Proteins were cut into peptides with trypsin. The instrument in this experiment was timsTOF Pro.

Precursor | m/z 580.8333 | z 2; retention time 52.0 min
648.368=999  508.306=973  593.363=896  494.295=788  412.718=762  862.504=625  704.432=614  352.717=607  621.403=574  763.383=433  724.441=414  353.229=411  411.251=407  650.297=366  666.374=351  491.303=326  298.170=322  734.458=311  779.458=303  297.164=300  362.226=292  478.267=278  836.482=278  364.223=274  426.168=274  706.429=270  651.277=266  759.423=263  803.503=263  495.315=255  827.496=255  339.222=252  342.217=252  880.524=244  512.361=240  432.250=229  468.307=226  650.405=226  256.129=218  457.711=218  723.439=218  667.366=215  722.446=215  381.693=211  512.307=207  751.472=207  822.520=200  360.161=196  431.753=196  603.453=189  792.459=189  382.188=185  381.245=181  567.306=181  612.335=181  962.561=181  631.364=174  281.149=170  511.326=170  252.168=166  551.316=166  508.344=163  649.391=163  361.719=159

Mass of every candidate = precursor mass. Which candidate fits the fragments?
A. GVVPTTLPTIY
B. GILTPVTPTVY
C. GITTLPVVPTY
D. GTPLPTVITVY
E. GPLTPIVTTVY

Option D: GTPLPTVITVY. b and y ions matched to peaks: 0 for A, 3 for B, 0 for C, 7 for D and 4 for E.

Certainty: 99%
Assigned peaks: 648.368: b7-H2O; 862.504: b9-H2O; 666.374: b7; 779.458: b8; 880.524: b9; 256.129: b3; 751.472: a8; 792.459: y7; 567.306: b6; 281.149: y2